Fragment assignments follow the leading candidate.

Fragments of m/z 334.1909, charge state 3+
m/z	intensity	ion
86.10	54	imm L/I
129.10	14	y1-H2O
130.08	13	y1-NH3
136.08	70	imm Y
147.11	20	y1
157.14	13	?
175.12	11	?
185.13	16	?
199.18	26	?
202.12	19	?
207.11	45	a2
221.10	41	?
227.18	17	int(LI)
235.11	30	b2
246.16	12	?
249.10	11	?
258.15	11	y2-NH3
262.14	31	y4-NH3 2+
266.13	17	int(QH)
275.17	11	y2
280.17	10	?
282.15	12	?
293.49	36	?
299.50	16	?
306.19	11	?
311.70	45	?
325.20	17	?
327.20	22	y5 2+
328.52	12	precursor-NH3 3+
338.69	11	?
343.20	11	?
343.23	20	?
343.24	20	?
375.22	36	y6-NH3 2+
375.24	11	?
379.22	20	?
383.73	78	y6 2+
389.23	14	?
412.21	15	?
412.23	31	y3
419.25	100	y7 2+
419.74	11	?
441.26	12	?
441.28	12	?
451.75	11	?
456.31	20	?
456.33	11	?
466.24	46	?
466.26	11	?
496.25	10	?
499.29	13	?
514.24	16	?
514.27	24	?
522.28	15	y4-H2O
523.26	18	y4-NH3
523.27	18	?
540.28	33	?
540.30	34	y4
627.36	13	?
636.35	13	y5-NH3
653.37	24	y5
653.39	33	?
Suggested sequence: YALIQHQK
Reliability: 99%
Mods: none
Intensity explained: 50%
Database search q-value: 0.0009
Neutral mass: 999.551 Da
Order not fixed by the main ion series: none

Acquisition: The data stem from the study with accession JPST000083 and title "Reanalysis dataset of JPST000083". Sample: Homo sapiens. The sample: strain: 414C2 induced pluripotent stem cell line; material: cells. The digesting enzyme was trypsin. Data were collected on TripleTOF 5600.